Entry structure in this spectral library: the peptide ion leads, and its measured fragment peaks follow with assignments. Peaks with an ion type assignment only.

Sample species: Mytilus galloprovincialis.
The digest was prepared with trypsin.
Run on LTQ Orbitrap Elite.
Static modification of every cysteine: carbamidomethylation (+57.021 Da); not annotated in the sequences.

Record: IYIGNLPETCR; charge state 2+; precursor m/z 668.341
<pre>
> 133.043	7.6 "Imm-C(cam)"
> 136.076	100.0 "Imm-Y"
> 172.071	14.9 "internal-GN"
> 175.119	14.2 "y(1)"
> 199.108	9.0 "internal-PE-CO"
> 227.103	7.7 "internal-PE"
> 249.159	67.0 "a(2)"
> 277.154	23.1 "b(2)"
> 285.155	17.3 "internal-IGN"
> 318.122	7.0 "y(2)-NH3"
> 419.171	12.7 "y(3)-NH3"
> 436.197	7.8 "y(3)"
> 645.266	17.3 "y(5)-NH3"
> 662.291	40.5 "y(5)"
> 929.410	9.0 "y(8)-NH3"
> 946.442	40.1 "y(8)"
> 1059.525	23.0 "y(9)"
</pre>
Est. probability: 99%

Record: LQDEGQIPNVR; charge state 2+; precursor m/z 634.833
<pre>
> 101.070	10.2 "Imm-Q"
> 102.055	11.8 "Imm-E"
> 175.119	26.7 "y(1)"
> 186.087	12.4 "internal-GQ"
> 212.103	23.5 "internal-PN"
> 227.066	10.2 "internal-DE-H2O"
> 242.150	16.9 "b(2)"
> 244.093	17.3 "internal-QD"
> 245.077	12.1 "internal-DE"
> 311.171	10.8 "internal-PNV"
> 430.157	18.0 "internal-QDEG"
> 468.256	41.6 "y(4)-NH3"
> 485.283	90.8 "y(4)"
> 598.366	25.3 "y(5)"
> 783.446	55.3 "y(7)"
> 912.489	36.9 "y(8)"
> 1027.516	100.0 "y(9)"
> 1138.552	19.3 "y(10)-NH3"
> 1155.573	10.4 "y(10)"
</pre>
Est. probability: 99%

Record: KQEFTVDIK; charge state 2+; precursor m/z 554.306
<pre>
> 101.070	8.5 "Imm-Q"
> 120.081	36.3 "Imm-F"
> 129.102	100.0 "y(1)-H2O"
> 130.086	49.8 "y(1)-NH3"
> 147.113	70.8 "y(1)"
> 239.150	9.6 "b(2)-H2O"
> 240.134	13.4 "b(2)-NH3"
> 257.160	9.7 "b(2)"
> 260.197	46.2 "y(2)"
> 316.150	22.1 "internal-TVD"
> 375.223	14.0 "y(3)"
> 386.204	10.0 "b(3)"
> 405.175	7.8 "internal-QEF"
> 463.219	10.2 "internal-FTVD"
> 533.269	6.9 "b(4)"
> 616.310	8.7 "b(5)-H2O"
</pre>
Est. probability: 99%